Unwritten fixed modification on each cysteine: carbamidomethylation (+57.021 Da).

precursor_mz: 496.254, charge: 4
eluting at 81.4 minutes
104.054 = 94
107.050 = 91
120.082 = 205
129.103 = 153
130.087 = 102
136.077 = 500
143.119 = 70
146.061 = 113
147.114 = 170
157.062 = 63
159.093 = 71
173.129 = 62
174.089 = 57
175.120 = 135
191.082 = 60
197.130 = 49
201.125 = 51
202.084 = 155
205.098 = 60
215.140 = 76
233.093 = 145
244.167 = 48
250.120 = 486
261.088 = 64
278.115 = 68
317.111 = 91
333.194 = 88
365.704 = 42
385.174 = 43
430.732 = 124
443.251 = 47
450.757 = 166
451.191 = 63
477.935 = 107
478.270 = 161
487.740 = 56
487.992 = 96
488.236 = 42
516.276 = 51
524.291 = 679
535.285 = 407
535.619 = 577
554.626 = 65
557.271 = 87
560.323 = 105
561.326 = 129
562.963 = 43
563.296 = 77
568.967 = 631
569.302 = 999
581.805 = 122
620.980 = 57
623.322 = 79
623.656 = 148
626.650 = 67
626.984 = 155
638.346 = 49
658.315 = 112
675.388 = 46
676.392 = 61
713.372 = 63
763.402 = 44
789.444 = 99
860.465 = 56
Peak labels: 175.12 [y1+]; 365.70 [y6++]; 450.76 [y8++]; 524.29 [y9++]; 581.81 [y10++]; 638.35 [y11++]; 477.94 [y12+++]; 516.28 [y13+++]; 535.29 [y14+++]; 568.97 [y15+++]; 623.32 [y16+++]; 278.12 [b2+]; 713.37 [y6-NH3+]; 261.09 [b2-NH3+]; 250.12 [a2+]; 205.10 [internal-FG]; 120.08 [Imm-F]; 136.08 [Imm-Y]; 478.27 [y12+++ isotope]; 535.62 [y14+++ isotope]; 569.30 [y15+++ isotope]; 623.66 [y16+++ isotope]
Ranking:
* NYTGDRLN(+0.98)FGLAREQAR, near certain
Intensity explained: 62%
Bonds covered: 11 of 16
Organism: Homo sapiens
Precursor neutral mass: 1980.987 Da
Residues the ladder does not order: G10-L11, A12-A16

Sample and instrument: Organism of origin: Homo sapiens. Sample conditions: method: Q Exactive, LC-MS/MS. Enzyme used for proteolysis: trypsin. Fragmentation by HCD.